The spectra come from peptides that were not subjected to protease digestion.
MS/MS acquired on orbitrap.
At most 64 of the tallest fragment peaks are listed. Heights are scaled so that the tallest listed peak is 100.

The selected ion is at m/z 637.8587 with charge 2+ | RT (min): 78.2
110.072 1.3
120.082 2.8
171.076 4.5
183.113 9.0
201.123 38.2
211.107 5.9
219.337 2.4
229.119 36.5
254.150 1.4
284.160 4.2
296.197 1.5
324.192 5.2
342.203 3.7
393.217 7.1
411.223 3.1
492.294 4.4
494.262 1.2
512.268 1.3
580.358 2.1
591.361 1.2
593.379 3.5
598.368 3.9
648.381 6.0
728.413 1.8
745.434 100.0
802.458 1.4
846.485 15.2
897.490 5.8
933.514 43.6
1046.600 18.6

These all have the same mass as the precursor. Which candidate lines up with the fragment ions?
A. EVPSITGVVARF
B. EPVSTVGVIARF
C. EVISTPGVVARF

EVISTPGVVARF, labeled C. In terms of matched b and y ions, the counts are 5 for A, 0 for B and 9 for C.

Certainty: 99%
Annotation:
y7 745.434
y9 933.514
a2 201.123
b2 229.119
y10 1046.600
y8 846.485
y6 648.381
b2-H2O 211.107
b3-H2O 324.192
y4 492.294
b3 342.203
b4-H2O 411.223
immonium F 120.082
internal PGVVAR 580.358
y7-NH3 728.413
internal PGV 254.150
b5-H2O 512.268
y5 591.361